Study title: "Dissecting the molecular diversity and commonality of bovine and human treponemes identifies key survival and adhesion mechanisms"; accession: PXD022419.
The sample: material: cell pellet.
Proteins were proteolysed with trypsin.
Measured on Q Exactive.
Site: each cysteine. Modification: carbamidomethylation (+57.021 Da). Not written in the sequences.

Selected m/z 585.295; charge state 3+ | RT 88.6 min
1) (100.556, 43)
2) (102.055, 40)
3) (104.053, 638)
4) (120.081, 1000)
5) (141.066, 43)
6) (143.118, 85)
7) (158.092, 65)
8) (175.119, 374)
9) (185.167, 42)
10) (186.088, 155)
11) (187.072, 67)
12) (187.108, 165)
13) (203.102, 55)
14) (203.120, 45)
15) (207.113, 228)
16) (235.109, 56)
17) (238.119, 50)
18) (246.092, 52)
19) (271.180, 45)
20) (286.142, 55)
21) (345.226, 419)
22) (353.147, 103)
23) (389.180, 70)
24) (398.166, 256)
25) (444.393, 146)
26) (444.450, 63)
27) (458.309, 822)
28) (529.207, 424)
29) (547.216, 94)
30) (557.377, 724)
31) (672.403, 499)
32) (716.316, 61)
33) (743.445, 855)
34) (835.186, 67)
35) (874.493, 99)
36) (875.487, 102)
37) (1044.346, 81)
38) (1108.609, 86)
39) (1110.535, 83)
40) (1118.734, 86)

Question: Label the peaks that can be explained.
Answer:
175.12: y1 +R
345.23: y3 +GI
458.31: y4 +I
557.38: y5 +V
672.40: y6 +D
743.45: y7 +A
874.49: y8 +M
547.22: b5
158.09: y1-NH3
271.18: y2-NH3
398.17: b4-H2O
529.21: b5-H2O
102.06: a1
203.10: a2
186.09: internal AN
187.07: internal AD
187.11: internal VS
207.11: internal SF-CO
235.11: internal SF
246.09: internal NM
286.14: internal ADV
104.05: immonium M
120.08: immonium F

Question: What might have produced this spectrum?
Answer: ETANMVSFMADVIGIR (confidence 99%)